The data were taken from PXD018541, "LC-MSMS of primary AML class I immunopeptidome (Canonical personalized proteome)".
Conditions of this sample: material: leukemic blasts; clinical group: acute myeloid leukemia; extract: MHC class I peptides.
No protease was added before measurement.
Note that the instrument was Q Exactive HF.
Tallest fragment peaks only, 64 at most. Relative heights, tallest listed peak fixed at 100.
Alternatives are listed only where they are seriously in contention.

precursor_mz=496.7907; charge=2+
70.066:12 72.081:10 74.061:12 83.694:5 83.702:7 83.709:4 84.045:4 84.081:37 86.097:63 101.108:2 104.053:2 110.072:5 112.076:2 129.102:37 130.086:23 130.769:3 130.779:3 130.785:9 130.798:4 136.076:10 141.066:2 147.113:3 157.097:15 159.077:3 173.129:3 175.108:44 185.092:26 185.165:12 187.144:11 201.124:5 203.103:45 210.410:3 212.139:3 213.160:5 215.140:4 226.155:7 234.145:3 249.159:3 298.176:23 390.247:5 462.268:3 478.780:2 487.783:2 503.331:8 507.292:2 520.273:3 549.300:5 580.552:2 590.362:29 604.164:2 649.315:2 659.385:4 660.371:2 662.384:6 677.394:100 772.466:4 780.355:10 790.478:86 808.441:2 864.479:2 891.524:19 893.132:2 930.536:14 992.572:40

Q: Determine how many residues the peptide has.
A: A total of 9 residues.

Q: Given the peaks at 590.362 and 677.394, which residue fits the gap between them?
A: The distance between the peaks is 87.032, which fits the residue mass of serine (S), 87.032.

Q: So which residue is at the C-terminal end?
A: That is lysine (K).

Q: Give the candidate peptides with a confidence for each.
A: TTLSSIRSK
Probability: 99%

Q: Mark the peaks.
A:
ion	m/z
y6	677.394
y7	790.478
L/I immonium	86.097
b2	203.103
a2	175.108
precursor	992.572
y1-H2O	129.102
K-NH3 immonium	84.081
y5	590.362
b2-H2O	185.092
b3-H2O	298.176
y1-NH3	130.086
y8	891.524
a1	74.061
int TL-CO	187.144
y4	503.331
int LS	201.124
y3	390.247
y6-H2O	659.385
int TL	215.140
y7-H2O	772.466
y1	147.113
int LS-CO	173.129
y2	234.145
precursor-H2O²⁺	487.783
K immonium	101.108
y6-NH3	660.371

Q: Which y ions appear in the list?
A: y1, y2, y3, y4, y5, y6, y7 and y8.